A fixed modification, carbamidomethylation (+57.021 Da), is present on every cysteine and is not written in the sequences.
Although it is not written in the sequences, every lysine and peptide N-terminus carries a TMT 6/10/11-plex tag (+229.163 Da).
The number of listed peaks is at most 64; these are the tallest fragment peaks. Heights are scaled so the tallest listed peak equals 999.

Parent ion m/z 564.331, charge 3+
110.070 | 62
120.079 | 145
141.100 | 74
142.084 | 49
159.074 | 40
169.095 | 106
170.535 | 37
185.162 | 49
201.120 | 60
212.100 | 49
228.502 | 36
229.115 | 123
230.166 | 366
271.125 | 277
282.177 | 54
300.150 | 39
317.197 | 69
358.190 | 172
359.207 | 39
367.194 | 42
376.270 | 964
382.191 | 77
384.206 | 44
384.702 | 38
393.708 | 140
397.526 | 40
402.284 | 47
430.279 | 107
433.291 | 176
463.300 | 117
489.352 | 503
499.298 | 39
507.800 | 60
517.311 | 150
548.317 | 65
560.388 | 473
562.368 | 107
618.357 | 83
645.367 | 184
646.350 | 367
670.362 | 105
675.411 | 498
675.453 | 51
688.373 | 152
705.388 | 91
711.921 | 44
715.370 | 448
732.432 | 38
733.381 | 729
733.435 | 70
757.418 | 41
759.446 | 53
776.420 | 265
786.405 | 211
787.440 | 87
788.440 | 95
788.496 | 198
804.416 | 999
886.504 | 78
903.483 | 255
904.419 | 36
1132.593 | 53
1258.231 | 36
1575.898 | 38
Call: SLSESAVLDAIK
Confidence: 99%
Mods: only the fixed ones | Calculated monoisotopic mass: 1689.9918 Da | Explained intensity: 69% | Protein's organism: Mus musculus | Measured neutral mass: 1689.971 Da | Termini: one end was not made by the enzyme | Stretches of unproven order: none
Fragment annotation:
804.416: b6
376.270: y1
733.381: b5
489.352: y2
675.411: y4
560.388: y3
715.370: b5-H2O
646.350: b4
230.166: whole tag
776.420: a6
903.483: b7
786.405: b6-H2O
788.496: y5
517.311: b3
229.115: int. LD
430.279: b2
705.388: a5
618.357: a4
317.197: b1
201.120: int. LS
402.284: a2
159.074: int. SA
499.298: b3-H2O
300.150: int. LDA

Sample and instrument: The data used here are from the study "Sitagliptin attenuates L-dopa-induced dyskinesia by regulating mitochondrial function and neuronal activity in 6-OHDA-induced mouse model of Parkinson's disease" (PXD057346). The specimen is from Mus musculus. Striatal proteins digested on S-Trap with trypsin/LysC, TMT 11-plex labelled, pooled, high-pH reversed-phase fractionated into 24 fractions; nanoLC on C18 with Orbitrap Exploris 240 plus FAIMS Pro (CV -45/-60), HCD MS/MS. Conditions of this sample: run type: fraction series; material: striatum; mixed conditions: vehicle + L-dopa and sitagliptin + L-dopa; fraction: fraction 01. Proteins were proteolysed with trypsin. Mass spectrometer: Orbitrap Exploris 240. Fragmentation method: HCD.